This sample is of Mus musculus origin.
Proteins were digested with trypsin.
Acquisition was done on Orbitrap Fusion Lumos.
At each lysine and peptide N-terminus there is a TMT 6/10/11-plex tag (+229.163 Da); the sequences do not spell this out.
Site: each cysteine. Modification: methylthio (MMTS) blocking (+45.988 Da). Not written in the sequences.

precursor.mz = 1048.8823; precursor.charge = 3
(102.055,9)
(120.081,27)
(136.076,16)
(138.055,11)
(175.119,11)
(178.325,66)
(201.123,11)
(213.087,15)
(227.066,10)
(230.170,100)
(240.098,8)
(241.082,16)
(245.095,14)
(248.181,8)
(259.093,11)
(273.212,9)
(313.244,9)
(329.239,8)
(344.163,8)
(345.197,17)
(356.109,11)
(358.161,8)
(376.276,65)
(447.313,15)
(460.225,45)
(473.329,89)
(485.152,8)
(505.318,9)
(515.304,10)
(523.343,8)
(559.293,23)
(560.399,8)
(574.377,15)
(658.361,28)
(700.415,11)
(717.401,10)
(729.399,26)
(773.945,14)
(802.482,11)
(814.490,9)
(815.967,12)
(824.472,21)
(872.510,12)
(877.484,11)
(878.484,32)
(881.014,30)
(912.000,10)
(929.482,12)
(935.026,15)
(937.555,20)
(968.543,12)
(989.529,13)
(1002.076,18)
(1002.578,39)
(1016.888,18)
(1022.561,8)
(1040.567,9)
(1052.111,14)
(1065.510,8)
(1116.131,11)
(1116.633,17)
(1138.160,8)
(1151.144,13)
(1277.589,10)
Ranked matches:
  DDVVAPDLDLKDLPDLCY[Phospho]LAK - 99%
Modified residues: phosphorylation on Y18 | Molecular formula: C129[13C]12H230N26[15N]3O44PS2 | Monoisotopic mass: 3143.6144 Da | Mass error: +3.4 ppm | Backbone bonds with an ion: 10 of 20 | From protein: Titin (Ttn, A2ASS6) | Taxon: Mus musculus | Residues the ladder does not order: P6-L13, P14-D15, L16-Y18
Fragment matches:
mz,ion
136.076,Imm-Y
230.170,intact tag
345.197,b1
376.276,y1
447.313,y2
460.225,b2
559.293,b3
560.399,y3
658.361,b4
729.399,b5
1040.567,b15^2
1065.510,y6
1277.589,y8